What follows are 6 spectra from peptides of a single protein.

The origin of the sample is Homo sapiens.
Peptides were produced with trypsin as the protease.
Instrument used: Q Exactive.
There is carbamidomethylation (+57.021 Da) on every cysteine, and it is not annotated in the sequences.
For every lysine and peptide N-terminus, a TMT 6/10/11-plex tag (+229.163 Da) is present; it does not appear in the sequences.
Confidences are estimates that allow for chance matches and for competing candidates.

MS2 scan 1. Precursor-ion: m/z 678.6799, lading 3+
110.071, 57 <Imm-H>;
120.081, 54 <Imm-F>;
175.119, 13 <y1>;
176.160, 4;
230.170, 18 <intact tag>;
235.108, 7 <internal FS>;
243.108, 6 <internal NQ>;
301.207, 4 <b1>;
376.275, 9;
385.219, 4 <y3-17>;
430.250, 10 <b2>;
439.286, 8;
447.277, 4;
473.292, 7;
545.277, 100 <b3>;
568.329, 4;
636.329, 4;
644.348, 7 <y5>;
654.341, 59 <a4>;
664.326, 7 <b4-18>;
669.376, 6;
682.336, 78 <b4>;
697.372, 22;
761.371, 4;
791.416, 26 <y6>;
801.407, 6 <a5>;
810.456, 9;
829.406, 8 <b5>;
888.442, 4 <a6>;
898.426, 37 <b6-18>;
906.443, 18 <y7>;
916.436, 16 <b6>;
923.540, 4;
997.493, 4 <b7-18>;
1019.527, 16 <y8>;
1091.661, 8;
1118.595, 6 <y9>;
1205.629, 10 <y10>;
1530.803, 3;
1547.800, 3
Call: AEDHFSVIDFNQNIR
Estimated confidence: 99%

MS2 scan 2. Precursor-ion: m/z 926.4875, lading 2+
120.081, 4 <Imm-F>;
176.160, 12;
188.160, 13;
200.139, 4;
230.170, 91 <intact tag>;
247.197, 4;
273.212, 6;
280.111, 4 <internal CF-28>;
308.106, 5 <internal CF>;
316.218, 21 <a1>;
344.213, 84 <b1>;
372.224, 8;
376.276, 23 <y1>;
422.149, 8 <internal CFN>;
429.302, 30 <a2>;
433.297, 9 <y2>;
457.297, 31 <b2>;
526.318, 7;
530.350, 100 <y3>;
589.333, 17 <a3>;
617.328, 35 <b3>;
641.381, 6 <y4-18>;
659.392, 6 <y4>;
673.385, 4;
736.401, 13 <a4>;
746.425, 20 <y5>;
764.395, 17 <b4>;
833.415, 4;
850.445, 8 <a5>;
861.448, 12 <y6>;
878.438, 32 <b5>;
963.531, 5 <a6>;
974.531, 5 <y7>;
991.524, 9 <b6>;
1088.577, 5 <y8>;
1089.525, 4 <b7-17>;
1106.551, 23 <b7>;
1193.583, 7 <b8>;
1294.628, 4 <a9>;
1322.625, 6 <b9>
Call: NICFNIDSEPGK
Estimated confidence: 99%

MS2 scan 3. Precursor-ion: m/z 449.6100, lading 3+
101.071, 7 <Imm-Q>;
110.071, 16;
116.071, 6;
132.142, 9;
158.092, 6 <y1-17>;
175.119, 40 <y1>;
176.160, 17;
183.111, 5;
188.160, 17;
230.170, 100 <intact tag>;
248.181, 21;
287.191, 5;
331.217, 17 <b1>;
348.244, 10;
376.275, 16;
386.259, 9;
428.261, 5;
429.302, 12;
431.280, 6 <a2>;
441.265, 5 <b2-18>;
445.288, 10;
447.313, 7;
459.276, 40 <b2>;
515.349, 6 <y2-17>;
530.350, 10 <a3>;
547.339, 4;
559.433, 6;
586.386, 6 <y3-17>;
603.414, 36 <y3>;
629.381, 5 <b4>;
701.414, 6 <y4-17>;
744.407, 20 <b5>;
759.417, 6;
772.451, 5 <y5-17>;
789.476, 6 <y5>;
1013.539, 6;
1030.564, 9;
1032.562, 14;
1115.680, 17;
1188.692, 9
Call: TQVADAKR
Estimated confidence: 99%

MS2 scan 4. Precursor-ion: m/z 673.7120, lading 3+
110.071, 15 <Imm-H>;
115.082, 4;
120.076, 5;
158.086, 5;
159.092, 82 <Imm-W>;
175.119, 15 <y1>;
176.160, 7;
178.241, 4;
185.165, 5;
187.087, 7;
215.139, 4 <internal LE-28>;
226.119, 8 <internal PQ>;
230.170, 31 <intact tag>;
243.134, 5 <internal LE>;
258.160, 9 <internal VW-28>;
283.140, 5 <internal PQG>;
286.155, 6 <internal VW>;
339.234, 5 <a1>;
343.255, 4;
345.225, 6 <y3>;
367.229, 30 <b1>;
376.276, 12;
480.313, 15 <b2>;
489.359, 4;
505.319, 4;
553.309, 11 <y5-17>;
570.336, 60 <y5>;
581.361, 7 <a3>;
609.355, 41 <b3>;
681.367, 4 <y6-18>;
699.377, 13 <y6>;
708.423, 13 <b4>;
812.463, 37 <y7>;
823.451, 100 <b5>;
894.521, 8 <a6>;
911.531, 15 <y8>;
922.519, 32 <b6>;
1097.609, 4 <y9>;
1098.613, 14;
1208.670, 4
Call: HLEVDVWVIEPQGLR
Estimated confidence: 99%

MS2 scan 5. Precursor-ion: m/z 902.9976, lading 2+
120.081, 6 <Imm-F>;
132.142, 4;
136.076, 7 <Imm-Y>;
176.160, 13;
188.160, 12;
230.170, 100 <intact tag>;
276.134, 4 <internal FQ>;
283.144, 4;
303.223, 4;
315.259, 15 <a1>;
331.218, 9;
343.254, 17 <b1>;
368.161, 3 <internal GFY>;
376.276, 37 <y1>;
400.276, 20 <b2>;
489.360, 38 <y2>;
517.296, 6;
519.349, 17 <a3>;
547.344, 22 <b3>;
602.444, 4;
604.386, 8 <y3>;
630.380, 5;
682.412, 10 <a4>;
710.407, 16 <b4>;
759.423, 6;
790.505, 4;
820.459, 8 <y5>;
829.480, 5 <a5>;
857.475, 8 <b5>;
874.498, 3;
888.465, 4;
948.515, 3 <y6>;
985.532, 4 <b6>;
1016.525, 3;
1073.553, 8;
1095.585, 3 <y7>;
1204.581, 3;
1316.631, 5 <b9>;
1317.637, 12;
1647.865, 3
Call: LGFYFQSEDIK
Estimated confidence: 99%

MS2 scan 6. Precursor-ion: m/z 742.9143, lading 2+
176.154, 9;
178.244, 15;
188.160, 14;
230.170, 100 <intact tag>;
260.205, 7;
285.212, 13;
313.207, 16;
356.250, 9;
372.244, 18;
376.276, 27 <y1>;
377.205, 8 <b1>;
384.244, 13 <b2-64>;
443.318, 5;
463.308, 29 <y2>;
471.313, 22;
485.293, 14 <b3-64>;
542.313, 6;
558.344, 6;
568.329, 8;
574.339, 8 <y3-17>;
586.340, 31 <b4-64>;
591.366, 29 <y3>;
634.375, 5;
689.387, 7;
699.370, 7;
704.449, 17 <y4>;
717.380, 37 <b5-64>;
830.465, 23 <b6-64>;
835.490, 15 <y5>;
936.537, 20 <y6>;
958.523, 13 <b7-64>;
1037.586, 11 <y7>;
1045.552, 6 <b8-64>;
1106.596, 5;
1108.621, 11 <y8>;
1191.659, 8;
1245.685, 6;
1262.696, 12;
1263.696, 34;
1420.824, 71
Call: M[Oxidation]ATTMIQSK
Estimated confidence: 99%

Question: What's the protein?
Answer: Inter-alpha-trypsin inhibitor heavy chain H2 (ITIH2, P19823).

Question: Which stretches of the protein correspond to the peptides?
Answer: MATTMIQSK (85-93), HLEVDVWVIEPQGLR (208-222), AEDHFSVIDFNQNIR (342-356), TQVADAKR (368-375), NICFNIDSEPGK (715-726), LGFYFQSEDIK (762-772).

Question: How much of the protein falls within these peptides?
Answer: Coverage by residue: 70 of 946 (7%).